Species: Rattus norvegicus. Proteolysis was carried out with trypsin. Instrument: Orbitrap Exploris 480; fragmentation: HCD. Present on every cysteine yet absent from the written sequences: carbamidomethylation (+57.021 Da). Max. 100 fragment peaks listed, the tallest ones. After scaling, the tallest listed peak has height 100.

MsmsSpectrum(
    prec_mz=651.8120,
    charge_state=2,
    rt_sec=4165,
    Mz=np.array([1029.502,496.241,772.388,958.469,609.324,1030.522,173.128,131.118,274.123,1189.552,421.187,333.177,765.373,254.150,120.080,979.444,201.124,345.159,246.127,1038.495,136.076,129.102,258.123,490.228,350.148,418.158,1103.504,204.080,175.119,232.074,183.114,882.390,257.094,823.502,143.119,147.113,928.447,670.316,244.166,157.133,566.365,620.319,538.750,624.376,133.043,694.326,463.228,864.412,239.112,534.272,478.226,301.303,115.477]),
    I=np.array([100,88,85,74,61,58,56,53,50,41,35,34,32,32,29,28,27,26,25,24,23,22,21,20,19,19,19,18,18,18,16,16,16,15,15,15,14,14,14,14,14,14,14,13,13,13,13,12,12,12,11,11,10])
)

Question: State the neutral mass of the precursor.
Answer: 1301.609 Da, calculated as (m/z − 1.00728) × 2.

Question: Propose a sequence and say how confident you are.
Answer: LCAWYLYGEK
Chance of being right: 0.99

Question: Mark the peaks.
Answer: {"y1": 147.113, "y3": 333.177, "y4": 496.241, "y5": 609.324, "y6": 772.388, "y7": 958.469, "y8": 1029.502, "b2": 274.123, "b3": 345.159, "y1-H2O": 129.102, "y4-H2O": 478.226, "a2": 246.127, "int. CA-CO": 204.080, "int. CA": 232.074, "int. AW": 258.123, "int. WY": 350.148, "int. CAW": 418.158, "int. AWY": 421.187, "int. AWYL": 534.272, "C(cam) immonium": 133.043, "Y immonium": 136.076}